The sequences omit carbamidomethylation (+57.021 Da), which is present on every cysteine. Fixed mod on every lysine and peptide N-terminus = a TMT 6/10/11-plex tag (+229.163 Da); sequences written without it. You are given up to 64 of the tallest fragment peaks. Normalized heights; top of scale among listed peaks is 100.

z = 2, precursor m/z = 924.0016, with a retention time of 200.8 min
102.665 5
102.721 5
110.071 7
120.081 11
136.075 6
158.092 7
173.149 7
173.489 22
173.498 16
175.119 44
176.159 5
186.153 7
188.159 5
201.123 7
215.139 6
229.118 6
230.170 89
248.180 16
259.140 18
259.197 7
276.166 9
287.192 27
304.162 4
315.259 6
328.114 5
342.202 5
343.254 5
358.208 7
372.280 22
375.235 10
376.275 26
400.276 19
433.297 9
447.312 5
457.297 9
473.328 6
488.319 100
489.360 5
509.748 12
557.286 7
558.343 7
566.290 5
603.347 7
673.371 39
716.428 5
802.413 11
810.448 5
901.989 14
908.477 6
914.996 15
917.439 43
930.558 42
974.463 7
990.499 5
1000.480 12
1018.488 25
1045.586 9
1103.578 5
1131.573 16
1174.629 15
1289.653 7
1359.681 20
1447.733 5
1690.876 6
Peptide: GLGTDEDTIIDIVTR (0.99)
PTMs: only the fixed ones; Formula: C76[13C]4H136N19[15N]O29; Monoisotopic mass: 1845.9887 Da; Precursor error: -0.0 ppm; Intensity explained: 73%; Measured neutral mass: 1845.989 Da
Peak identities:
102.665 5 unknown
102.721 5 unknown
110.071 7 unknown
120.081 11 unknown
136.075 6 unknown
158.092 7 y1-NH3
173.149 7 unknown
173.489 22 unknown
173.498 16 unknown
175.119 44 y1
176.159 5 unknown
186.153 7 unknown
188.159 5 unknown
201.123 7 internal VT
215.139 6 internal TI
229.118 6 internal ID
230.170 89 tag ion
248.180 16 unknown
259.140 18 y2-NH3
259.197 7 a1
276.166 9 y2
287.192 27 b1
304.162 4 unknown
315.259 6 unknown
328.114 5 unknown
342.202 5 internal IID
343.254 5 unknown
358.208 7 y3-NH3
372.280 22 a2
375.235 10 y3
376.275 26 unknown
400.276 19 b2
433.297 9 unknown
447.312 5 unknown
457.297 9 b3
473.328 6 unknown
488.319 100 y4
489.360 5 unknown
509.748 12 unknown
557.286 7 unknown
558.343 7 b4
566.290 5 unknown
603.347 7 y5
673.371 39 b5
716.428 5 y6
802.413 11 b6
810.448 5 unknown
901.989 14 unknown
908.477 6 unknown
914.996 15 precursor-H2O++
917.439 43 b7
930.558 42 y8
974.463 7 unknown
990.499 5 a8
1000.480 12 b8-H2O
1018.488 25 b8
1045.586 9 y9
1103.578 5 a9
1131.573 16 b9
1174.629 15 y10
1289.653 7 y11
1359.681 20 b11
1447.733 5 y13
1690.876 6 unknown

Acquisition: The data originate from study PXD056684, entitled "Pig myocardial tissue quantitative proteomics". The analysed material came from Sus scrofa domesticus. Sample conditions: strain: Large White; material: myocardial tissue. Proteins were cut into peptides with trypsin. Instrument: Orbitrap Fusion; fragmentation: HCD.